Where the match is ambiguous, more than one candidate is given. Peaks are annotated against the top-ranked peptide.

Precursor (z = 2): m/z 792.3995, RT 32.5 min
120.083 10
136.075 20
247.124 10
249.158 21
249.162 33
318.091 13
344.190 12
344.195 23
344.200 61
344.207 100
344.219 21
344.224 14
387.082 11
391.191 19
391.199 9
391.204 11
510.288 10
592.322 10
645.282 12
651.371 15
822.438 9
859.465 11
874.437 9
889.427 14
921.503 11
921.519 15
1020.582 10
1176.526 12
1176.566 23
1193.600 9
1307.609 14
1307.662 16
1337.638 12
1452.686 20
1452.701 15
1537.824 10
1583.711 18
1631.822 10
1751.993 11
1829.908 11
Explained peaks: y2 = 247.124, y11 = 1193.600, y12 = 1307.662, b3 = 391.199, b7 = 822.438, b8 = 921.519, b9 = 1020.582, b13 = 1452.701, y6-H2O = 645.282, y11-NH3 = 1176.566, a2 = 249.158, int DSD = 318.091, immonium F = 120.083, immonium Y = 136.075
Interpretation: YLNFVKGVVDSDDL, probability 0.99
Theoretical neutral mass: 1582.7879 Da
Precursor error: -2.2 ppm
Backbone bonds with an ion: 7 of 13
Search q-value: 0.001
Protein match: Endoplasmin (HSP90B1, P14625)
Residues: 429-442

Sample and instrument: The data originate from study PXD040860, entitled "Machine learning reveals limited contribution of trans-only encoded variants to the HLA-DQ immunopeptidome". Sample source (organism): Homo sapiens. Sample details: run type: fraction series; strain: IHW09084; material: HLA-homozygous B lymphoblastoid cells; medium: RPMI with 15% fetal bovine serum and sodium pyruvate; extract: HLA-DQ-bound peptides (SPVL3 antibody affinity eluate); fraction: RP-HPLC fraction 24. Data were acquired on peptides that had not been treated with a protease. Mass spectrometer: TripleTOF 5600.